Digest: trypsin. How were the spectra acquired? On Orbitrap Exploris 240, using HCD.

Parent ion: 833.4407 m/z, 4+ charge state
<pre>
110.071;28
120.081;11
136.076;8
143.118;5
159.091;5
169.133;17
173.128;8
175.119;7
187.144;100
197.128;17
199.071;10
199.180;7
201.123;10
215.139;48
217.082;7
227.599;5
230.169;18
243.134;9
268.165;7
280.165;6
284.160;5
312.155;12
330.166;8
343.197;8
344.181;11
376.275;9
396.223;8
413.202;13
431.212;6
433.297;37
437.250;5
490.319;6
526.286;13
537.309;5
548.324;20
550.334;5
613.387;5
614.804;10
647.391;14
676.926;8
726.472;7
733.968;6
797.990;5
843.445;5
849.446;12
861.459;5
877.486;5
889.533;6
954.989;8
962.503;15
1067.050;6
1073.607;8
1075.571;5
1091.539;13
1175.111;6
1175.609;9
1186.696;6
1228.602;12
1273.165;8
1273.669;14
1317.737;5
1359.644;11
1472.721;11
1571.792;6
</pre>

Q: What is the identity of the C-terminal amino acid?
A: The residue is lysine (K).

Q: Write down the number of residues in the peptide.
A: Residue count: 28.

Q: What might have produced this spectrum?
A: TIESILEPVAQQISHLVIMHEEGEVDGK(+229.16)
Estimated probability: 0.99

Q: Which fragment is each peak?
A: imm. H (110.071), int(SI-CO) (173.128), a2 (187.144), b2-H2O (197.128), int(ES-H2O) (199.071), int(SI) (201.123), b2 (215.139), int(ES) (217.082), whole tag (230.169), int(IE) (243.134), int(PVA) (268.165), int(IES-H2O) (312.155), int(IES) (330.166), b3 (344.181), y1 (376.275), int(PVAQ) (396.223), b4-H2O (413.202), b4 (431.212), y2 (433.297), int(SHLV) (437.250), b5-H2O (526.286), y3 (548.324), y9^2+ (614.804), y4 (647.391), y15^2+ (954.989), y7 (962.503), y17-NH3^2+ (1067.050), y17^2+ (1075.571), y8 (1091.539), y19^2+ (1175.111), y19^2+ isotope (1175.609), y9 (1228.602), y21^2+ (1273.165), y21^2+ isotope (1273.669), y10 (1359.644), y11 (1472.721), y12 (1571.792)